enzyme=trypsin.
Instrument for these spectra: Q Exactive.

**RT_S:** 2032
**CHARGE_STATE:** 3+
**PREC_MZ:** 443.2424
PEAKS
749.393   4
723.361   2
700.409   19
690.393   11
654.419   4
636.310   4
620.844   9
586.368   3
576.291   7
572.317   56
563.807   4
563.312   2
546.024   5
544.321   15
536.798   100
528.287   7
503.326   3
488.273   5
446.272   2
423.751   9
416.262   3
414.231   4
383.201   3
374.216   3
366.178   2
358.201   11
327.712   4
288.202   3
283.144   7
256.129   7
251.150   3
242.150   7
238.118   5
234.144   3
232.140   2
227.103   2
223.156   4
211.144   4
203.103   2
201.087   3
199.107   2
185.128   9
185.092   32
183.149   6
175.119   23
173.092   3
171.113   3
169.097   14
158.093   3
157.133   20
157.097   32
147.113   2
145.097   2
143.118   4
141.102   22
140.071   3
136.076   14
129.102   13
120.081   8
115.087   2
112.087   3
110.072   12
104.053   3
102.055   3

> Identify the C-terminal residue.
That is arginine (R).

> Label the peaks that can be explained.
{"immonium E": 102.055, "immonium R-17": 112.087, "immonium F": 120.081, "int. PA-28": 141.102, "a_2": 157.097, "y_1-17": 158.093, "int. PA": 169.097, "y_1": 175.119, "b_2": 185.092, "int. PE-28": 199.107, "int. PE": 227.103, "b_3-18": 238.118, "b_3": 256.129, "y_2": 288.202, "y_9(3+)": 358.201, "int. PER": 383.201, "y_11(3+)": 414.231, "y_7(2+)": 423.751, "y_4": 446.272, "y_8(2+)": 488.273, "y_9-17(2+)": 528.287, "y_9(2+)": 536.798, "y_10-18(2+)": 563.312, "y_10-17(2+)": 563.807, "y_10(2+)": 572.317, "y_11(2+)": 620.844, "y_6": 690.393}

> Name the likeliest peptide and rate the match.
  SPAPERPFGTLR 99%